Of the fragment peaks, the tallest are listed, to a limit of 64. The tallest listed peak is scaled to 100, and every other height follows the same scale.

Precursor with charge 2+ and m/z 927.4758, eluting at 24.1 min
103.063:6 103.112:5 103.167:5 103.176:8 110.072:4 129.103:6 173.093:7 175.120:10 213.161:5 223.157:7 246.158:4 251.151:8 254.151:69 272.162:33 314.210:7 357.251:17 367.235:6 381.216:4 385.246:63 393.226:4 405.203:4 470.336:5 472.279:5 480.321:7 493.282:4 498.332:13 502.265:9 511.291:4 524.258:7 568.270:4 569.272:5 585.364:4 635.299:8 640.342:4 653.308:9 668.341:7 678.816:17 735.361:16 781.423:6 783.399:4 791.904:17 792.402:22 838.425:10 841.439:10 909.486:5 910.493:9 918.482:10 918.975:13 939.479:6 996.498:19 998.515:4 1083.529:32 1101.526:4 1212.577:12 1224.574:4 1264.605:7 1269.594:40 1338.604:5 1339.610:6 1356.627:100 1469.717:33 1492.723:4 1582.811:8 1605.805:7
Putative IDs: {"ATVLISGESGTGKEMFAR": "high"}
Molecular formula: C79H132N22O27S; Precursor mass error: +0.9 ppm; Matched intensity: 81%; Taxon: Nitratidesulfovibrio vulgaris; Residues whose order the peaks leave open: A1-T2, G12-K13, E14-M15
Identified fragments: 173.093 (b(2)), 175.120 (y(1)), 213.161 (int VL), 246.158 (y(2)), 254.151 (b(3)-H2O), 272.162 (b(3)), 314.210 (int TVL), 357.251 (a(4)), 367.235 (b(4)-H2O), 385.246 (b(4)), 393.226 (y(3)), 470.336 (a(5)), 480.321 (b(5)-H2O), 498.332 (b(5)), 585.364 (b(6)), 635.299 (y(12)++), 653.308 (y(5)), 678.816 (y(13)++), 735.361 (y(14)++), 783.399 (y(15)-NH3++), 791.904 (y(15)++), 792.402 (y(15)++ isotope), 838.425 (y(7)), 841.439 (y(16)++), 918.482 (prec-H2O++), 918.975 (prec-NH3++), 939.479 (y(8)), 996.498 (y(9)), 998.515 (b(11)-H2O), 1083.529 (y(10)), 1212.577 (y(11)), 1269.594 (y(12)), 1338.604 (y(13)-H2O), 1339.610 (y(13)-NH3), 1356.627 (y(13)), 1469.717 (y(14)), 1582.811 (y(15))

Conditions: The study's record names Nitratidesulfovibrio vulgaris str. Hildenborough and Methanococcus maripaludis S2. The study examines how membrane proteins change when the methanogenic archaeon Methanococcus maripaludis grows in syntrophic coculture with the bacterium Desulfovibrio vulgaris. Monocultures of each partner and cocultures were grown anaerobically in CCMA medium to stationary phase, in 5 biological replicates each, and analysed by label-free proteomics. Experimental condition: material: whole cells; medium: CCMA medium, anaerobic, 37 °C; time: stationary phase. Digestion protease: trypsin. Tandem mass spectra were obtained on Orbitrap Exploris 480 by means of HCD fragmentation.